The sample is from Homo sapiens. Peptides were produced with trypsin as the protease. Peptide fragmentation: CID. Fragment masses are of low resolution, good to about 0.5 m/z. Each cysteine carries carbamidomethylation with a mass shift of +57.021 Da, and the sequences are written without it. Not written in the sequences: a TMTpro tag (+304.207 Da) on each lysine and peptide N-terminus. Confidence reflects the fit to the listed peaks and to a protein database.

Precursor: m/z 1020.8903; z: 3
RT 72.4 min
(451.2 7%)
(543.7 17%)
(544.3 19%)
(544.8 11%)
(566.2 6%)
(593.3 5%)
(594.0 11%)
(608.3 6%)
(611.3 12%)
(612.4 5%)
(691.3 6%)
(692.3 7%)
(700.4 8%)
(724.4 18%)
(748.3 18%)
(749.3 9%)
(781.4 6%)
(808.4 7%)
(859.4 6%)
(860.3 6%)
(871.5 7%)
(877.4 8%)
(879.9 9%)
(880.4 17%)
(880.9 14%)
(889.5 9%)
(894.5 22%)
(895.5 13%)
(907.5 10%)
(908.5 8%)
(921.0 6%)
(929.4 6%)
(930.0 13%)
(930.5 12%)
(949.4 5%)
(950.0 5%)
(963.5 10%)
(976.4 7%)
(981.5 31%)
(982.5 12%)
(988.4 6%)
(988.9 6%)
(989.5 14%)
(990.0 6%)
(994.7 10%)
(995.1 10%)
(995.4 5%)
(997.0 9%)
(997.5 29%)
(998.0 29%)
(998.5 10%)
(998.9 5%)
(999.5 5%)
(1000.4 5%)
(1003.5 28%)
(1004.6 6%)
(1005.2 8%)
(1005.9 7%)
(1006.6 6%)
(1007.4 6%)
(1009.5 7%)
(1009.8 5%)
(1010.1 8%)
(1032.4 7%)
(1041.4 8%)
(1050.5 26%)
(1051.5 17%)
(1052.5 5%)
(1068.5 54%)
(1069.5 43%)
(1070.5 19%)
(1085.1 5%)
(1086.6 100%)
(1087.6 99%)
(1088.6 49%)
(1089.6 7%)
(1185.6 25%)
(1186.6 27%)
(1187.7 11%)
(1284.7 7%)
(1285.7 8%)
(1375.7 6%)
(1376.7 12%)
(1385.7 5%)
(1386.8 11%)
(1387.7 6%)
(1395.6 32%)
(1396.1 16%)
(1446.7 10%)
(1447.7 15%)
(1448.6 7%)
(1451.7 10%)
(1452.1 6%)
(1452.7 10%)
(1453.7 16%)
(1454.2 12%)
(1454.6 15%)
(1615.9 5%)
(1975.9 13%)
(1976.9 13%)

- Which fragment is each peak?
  {"y2 +CK": 611.3, "y3 +H": 748.3, "y5 +LQ": 989.5, "y6 +P": 1086.6, "y6(2+)": 543.7, "y7 +V": 1185.6, "y8 +V": 1284.7, "y9 +T": 1385.7, "y15(2+)": 997.5, "b3 +SSS": 566.2, "b5 +GT": 724.4, "b6 +G": 781.4, "b7 +L": 894.5, "b8 +S": 981.5, "b9 +S": 1068.5, "b12 +PPL": 1375.7, "b13 +A": 1446.7, "b16(2+) +TQT": 889.5, "y4-17": 859.4, "b8-18": 963.5, "b9-18": 1050.5, "b16-18(2+)": 879.9, "b17-18(2+)": 929.4, "y2 isotope": 612.4, "y3 isotope": 749.3, "b7 isotope": 895.5, "b8 isotope": 982.5, "b9-18 isotope": 1051.5, "b9 isotope": 1069.5}

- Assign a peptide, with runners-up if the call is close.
  SSSGTGLSSPPLATQTVVPLQHCK
Posterior probability: 0.99

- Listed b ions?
  b3, b5, b6, b7, b8, b9, b12, b13 and b16.

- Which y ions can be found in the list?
  y2, y3, y5, y6, y7, y8, y9 and y15.

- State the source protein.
  Transmembrane protein 39B (TMEM39B, Q9GZU3), residues 45 to 68.

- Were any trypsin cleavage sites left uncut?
  Missed cleavages: none.